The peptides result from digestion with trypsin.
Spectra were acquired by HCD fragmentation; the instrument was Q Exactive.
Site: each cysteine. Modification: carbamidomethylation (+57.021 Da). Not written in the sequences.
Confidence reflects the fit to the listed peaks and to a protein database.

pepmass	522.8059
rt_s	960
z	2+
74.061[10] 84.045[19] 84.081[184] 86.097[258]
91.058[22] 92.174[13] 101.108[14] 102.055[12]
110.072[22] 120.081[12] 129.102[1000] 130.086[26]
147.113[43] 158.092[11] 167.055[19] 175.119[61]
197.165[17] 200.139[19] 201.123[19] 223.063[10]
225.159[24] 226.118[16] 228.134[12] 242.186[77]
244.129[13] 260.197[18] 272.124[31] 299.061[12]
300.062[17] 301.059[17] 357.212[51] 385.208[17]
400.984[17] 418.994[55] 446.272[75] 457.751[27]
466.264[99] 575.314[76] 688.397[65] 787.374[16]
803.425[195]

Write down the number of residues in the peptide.
It has 9 residues.

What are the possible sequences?
LKDIEGTIR [0.99]

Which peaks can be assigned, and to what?
- imm T, 74.061
- imm E-H2O, 84.045
- imm K-NH3, 84.081
- imm L/I, 86.097
- imm K, 101.108
- imm E, 102.055
- y1-NH3, 158.092
- y1, 175.119
- b2-NH3, 225.159
- b2, 242.186
- b3, 357.212
- y4, 446.272
- y8-NH3 2+, 457.751
- y8 2+, 466.264
- y5, 575.314
- y6, 688.397
- y7, 803.425